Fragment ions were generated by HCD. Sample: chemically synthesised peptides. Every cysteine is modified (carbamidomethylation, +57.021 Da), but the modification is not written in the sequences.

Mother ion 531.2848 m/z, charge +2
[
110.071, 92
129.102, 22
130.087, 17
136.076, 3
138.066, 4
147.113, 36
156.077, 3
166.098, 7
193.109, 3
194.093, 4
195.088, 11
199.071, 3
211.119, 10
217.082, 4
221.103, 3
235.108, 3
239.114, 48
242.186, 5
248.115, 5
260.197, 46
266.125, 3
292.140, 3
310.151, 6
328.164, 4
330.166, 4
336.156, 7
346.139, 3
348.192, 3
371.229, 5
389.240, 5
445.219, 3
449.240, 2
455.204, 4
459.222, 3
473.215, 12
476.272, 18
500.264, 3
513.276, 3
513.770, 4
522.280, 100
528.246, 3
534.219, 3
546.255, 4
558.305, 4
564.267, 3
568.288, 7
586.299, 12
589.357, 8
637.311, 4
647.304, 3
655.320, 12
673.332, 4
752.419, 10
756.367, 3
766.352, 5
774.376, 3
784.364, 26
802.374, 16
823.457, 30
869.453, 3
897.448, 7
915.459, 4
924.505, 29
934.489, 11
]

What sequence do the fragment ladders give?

Precursor: m/z 531.2848; charge: 2+; neutral mass: 1060.555 Da.

For the y series, read from the C-terminus and start from water plus a proton (19.018):
y1 147.113: +128.095 = K
y2 260.197: +113.084 = L/I
y3 389.240: +129.043 = E
y4 476.272: +87.032 = S
y5 589.357: +113.085 = L/I
y6 752.419: +163.062 = Y
y7 823.457: +71.038 = A
y8 924.505: +101.048 = T
From the last y ion up to MH+: 137.06 = H

b series | from N-terminus | start H+ (1.007):
b2 239.114: +238.107 = a gap consistent with H + T
b3 310.151: +71.037 = A
b4 473.215: +163.064 = Y
b5 586.299: +113.084 = L/I
b6 673.332: +87.033 = S
b7 802.374: +129.042 = E
b8 915.459: +113.085 = L/I
MH+ minus water minus the last b ion: 128.09 = K

The peptide in the match is HTAYISELK, at 1060.555 Da by calculation. The masses do not tell L from I, so that choice is not read from the ladders.

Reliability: high
Ion assignments:
  522.28 parent-H2O++
  110.07 H immonium
  239.11 b2+
  260.20 y2+
  147.11 y1+
  823.46 y7+
  924.51 y8+
  784.36 b7-H2O+
  129.10 y1-H2O+
  476.27 y4+
  130.09 y1-NH3+
  802.37 b7+
  473.22 b4+
  586.30 b5+
  655.32 b6-H2O+
  752.42 y6+
  211.12 a2+
  589.36 y5+
  897.45 b8-H2O+
  568.29 b5-H2O+
  336.16 TAY internal
  310.15 b3+
  242.19 y2-H2O+
  371.23 y3-H2O+
  389.24 y3+
  673.33 b6+
  330.17 ISE internal
  455.20 b4-H2O+
  558.31 a5+
  328.16 b6-H2O++
  217.08 SE internal
  915.46 b8+
  136.08 Y immonium
  221.10 b2-H2O+
  445.22 a4+
  348.19 AYI internal
  235.11 AY internal
  774.38 a7+
  199.07 SE-H2O internal
  292.14 b3-H2O+
  449.24 TAYI internal